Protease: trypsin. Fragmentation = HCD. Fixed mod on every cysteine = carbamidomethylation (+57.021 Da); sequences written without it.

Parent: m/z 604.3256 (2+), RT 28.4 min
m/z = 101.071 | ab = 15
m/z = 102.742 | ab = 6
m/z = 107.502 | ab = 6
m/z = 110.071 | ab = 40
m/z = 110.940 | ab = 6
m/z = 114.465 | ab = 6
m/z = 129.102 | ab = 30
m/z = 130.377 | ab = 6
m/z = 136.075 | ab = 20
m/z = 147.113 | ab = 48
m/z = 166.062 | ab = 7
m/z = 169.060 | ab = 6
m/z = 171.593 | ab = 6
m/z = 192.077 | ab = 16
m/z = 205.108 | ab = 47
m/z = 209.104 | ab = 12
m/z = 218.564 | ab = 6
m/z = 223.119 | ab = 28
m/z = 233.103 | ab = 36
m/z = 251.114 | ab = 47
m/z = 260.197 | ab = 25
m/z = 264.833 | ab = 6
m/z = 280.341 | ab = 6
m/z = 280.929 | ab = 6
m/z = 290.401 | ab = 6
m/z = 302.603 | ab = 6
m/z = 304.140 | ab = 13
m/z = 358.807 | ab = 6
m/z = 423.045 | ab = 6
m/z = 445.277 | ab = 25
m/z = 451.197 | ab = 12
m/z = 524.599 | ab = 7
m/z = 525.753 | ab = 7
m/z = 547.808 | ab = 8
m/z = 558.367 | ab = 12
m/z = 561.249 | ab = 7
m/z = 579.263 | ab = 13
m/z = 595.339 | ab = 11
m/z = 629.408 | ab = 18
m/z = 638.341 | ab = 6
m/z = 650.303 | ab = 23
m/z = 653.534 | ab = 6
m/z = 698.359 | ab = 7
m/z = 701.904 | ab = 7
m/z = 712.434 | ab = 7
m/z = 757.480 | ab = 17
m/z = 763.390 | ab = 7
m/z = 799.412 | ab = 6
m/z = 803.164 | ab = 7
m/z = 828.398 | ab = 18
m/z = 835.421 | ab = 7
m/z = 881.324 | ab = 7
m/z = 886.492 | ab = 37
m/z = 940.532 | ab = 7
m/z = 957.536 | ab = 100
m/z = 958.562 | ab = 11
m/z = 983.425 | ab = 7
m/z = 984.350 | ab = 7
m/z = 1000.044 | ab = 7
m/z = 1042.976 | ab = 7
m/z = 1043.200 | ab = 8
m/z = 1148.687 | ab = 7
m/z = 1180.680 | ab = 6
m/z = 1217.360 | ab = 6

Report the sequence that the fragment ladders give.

Precursor at m/z 604.3256 and 2+, hence neutral mass 1206.637 Da.

y series, C-terminal end first, starting from the mass of water plus a proton (19.018):
y1 147.113: +128.095 = K
y2 260.197: +113.084 = L/I
y4 445.277: +185.080 = possibly A + N, or G + Q
y5 558.367: +113.090 = L/I
y6 629.408: +71.041 = A
y8 886.492: +257.084 = possibly C(+57.02) + P, or E + Q
y9 957.536: +71.044 = A
From the last y ion up to MH+: 250.11 = possibly S + Y

b series (read from the N-terminus; start 1.007, a proton):
b2 251.114: +250.107 = possibly S + Y
b4 451.197: +200.083 = possibly A + E
b5 579.263: +128.066 = Q

From b 451.197, y 886.492 and the neutral mass: 129.04 = E

Reading, N- to C-terminus: <250.107>AEQAL<185.080>LK (unresolved stretches are given as masses). Read L as L or I.

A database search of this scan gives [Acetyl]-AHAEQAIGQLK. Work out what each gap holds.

250.107: [Acetyl]-AH, 250.107 by calculation
185.080: GQ, 185.080 by calculation
The peptide's calculated mass is 1206.636 Da.

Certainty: near certain
Peak labels: 101.071 imm Q, 110.071 imm H, 129.102 y1-H2O+, 147.113 y1+, 209.104 int HA, 223.119 a2+, 233.103 b2-H2O+, 251.114 b2+, 260.197 y2+, 304.140 b3-H2O+, 445.277 y4+, 451.197 b4+, 547.808 y10++, 558.367 y5+, 561.249 b5-H2O+, 579.263 b5+, 629.408 y6+, 886.492 y8+, 957.536 y9+